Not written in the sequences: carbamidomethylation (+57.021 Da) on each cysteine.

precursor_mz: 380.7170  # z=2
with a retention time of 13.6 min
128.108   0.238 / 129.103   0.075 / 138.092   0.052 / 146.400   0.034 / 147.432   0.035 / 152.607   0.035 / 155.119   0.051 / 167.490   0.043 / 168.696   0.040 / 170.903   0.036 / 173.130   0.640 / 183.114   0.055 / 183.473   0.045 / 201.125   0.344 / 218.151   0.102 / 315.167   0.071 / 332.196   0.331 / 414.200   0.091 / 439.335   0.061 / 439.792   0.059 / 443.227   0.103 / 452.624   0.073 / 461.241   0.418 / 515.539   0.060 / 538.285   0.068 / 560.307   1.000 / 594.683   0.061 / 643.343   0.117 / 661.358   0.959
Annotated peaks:
218.15	y_2 +AK
332.20	y_3 +N
461.24	y_4 +E
560.31	y_5 +V
661.36	y_6 +T
201.13	b_2 +VT
129.10	y_1-H2O
315.17	y_3-NH3
443.23	y_4-H2O
643.34	y_6-H2O
183.11	b_2-H2O
173.13	a_2
414.20	internal VENA
Suggested sequence: VTVENAK
P(correct): 99%
PTMs: none
Chemical formula: C32H57N9O12
Intensity explained: 81%
Backbone bonds with an ion: 5 of 6
Observed mass: 759.419 Da

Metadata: Sample organism: Homo sapiens. The peptides result from digestion with trypsin. Fragmentation: HCD.